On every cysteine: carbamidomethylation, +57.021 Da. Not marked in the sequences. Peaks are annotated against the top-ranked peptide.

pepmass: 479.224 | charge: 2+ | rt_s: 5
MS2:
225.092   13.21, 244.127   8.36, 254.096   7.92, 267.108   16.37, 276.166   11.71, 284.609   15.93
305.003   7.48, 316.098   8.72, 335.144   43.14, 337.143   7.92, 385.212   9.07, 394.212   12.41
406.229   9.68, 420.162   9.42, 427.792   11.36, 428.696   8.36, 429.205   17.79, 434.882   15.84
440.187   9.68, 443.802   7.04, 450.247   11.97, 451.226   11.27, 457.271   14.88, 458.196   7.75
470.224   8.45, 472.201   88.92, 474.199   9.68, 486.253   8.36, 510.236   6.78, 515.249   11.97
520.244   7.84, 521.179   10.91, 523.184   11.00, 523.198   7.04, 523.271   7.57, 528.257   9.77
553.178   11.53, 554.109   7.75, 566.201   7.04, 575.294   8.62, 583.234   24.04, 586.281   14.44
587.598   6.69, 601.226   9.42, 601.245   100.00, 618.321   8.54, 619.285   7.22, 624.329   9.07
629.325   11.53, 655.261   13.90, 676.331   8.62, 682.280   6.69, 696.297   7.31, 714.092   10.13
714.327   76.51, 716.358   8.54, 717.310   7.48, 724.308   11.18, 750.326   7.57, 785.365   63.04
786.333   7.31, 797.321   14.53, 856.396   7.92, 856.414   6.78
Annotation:
335.144  y2
472.201  y3
601.245  y4
714.327  y5
785.365  y6
856.414  y7
428.696  y7(2+)
244.127  b3
486.253  b5
583.234  y4-H2O
470.224  precursor-H2O(2+)
267.108  internal-EH
451.226  internal-ALEH
Best match: TAALEHCR, 99%
Modified residues: only the fixed ones
Chemical formula: C38H64N14O13S
Calculated mass: 956.4498 Da
Explained intensity: 48%
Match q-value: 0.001
Specificity: one end was not made by the enzyme

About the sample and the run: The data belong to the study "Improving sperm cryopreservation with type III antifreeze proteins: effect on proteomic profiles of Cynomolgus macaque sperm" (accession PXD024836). Sample conditions: organism: Macaca fascicularis; material: sperm. The peptides result from digestion with trypsin. Tandem mass spectra were obtained on timsTOF Pro.